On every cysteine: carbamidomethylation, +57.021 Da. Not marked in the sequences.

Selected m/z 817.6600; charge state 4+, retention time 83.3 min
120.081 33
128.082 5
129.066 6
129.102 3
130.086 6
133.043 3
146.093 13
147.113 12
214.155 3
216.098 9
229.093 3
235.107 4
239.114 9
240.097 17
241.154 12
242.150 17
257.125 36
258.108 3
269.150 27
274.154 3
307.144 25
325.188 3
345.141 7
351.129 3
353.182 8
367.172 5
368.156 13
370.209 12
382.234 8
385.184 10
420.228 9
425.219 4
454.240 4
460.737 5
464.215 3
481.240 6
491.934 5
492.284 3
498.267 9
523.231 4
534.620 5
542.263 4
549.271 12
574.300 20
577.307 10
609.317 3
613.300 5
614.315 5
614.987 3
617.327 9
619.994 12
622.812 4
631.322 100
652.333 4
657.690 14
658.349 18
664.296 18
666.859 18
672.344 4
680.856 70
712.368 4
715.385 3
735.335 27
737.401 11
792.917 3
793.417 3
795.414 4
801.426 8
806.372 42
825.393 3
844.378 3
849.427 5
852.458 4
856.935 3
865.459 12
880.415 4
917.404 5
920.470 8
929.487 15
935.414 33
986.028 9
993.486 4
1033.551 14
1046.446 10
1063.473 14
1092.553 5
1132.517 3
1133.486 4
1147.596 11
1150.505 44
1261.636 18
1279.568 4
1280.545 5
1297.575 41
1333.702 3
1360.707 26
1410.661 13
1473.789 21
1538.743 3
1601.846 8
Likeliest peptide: unassigned
Observed mass: 3266.611 Da

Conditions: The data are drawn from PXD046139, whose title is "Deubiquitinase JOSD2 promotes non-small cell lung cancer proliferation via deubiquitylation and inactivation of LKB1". Organism of origin: Homo sapiens. Recorded for this sample: material: cell lysate affinity pull-down. Proteins were cut into peptides with trypsin. Acquisition: HCD on Q Exactive Plus.